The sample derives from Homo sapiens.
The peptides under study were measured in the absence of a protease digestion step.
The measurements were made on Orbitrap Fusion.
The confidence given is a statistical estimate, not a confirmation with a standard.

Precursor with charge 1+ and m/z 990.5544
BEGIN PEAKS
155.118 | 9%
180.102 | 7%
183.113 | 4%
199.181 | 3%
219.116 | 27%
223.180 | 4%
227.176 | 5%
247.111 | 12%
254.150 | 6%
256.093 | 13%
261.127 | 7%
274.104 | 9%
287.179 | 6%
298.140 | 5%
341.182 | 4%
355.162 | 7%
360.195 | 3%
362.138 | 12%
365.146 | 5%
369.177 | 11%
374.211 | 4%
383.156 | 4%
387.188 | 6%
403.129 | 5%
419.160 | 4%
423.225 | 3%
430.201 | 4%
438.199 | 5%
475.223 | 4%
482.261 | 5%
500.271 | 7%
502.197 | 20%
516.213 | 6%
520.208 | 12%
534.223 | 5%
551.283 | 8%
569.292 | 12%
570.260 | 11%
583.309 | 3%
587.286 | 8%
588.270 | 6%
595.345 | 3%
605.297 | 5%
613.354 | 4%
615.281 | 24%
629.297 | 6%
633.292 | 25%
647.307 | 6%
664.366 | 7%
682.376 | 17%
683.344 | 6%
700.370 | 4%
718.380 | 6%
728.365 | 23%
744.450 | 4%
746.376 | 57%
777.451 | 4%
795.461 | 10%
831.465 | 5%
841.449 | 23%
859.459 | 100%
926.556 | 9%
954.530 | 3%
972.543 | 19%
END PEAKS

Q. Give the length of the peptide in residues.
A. Its length is 9 residues.

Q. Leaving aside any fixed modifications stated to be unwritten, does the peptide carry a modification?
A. Yes. Modification(s): oxidation on M1.

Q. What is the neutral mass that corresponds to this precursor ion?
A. 989.547 Da. Working: subtract the proton mass 1.00728 from the m/z, then multiply by 1.

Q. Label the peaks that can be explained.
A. y7+ at 744.450, b2+ +M(ox)V at 247.111, b3+ +D at 362.138, b4+ +G at 419.160, b5+ +T at 520.208, b6+ +L at 633.292, b7+ +L at 746.376, b8+ +L at 859.459, y2-H2O+ at 227.176, b2-CH4SO+ at 183.113, b3-CH4SO+ at 298.140, b4-CH4SO+ at 355.162, b5-H2O+ at 502.197, b6-CH4SO+ at 569.292, b6-H2O+ at 615.281, b7-CH4SO+ at 682.376, b7-H2O+ at 728.365, b8-CH4SO+ at 795.461, b8-H2O+ at 841.449, a2+ at 219.116, a6+ at 605.297, a7+ at 718.380, a8+ at 831.465, parent-CH4SO+ at 926.556, parent-H2O+ at 972.543, int(DGT-H2O) at 256.093, int(DGT) at 274.104, int(DGTL) at 387.188

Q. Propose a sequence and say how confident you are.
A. M(ox)VDGTLLLL
Assignment confidence: 0.99

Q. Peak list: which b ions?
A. b2, b3, b4, b5, b6, b7 and b8.

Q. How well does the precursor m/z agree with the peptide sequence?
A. Error in ppm: +0.4 (calculated m/z 990.5540).

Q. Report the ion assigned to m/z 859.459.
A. The identity of the m/z 859.459 peak is b8+: the first 8 residues (MVDGTLLL), charge 1+.